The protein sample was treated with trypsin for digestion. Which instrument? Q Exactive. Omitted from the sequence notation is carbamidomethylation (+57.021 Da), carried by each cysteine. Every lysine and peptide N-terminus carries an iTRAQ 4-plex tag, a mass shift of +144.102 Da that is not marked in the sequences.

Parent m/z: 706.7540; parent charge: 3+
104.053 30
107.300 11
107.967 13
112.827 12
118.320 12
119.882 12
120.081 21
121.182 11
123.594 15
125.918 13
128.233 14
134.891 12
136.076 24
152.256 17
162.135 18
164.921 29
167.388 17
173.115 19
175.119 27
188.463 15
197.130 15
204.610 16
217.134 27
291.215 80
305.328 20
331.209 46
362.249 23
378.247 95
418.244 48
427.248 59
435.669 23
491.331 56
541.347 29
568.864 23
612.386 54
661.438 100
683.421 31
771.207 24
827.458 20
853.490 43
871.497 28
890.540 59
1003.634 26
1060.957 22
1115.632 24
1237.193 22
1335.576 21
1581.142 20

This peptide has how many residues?
A total of 18 residues.

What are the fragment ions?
[(291.215, "y1"), (378.247, "y2"), (491.331, "y3"), (661.438, "y5"), (890.540, "y7"), (1003.634, "y8"), (331.209, "b2"), (541.347, "b4"), (612.386, "b5"), (683.421, "b6"), (871.497, "b8"), (1115.632, "b10"), (853.490, "b8-H2O"), (197.130, "VP internal"), (104.053, "M immonium")]

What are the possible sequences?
{"SVPLAATSMLITQGLISK": "99%"}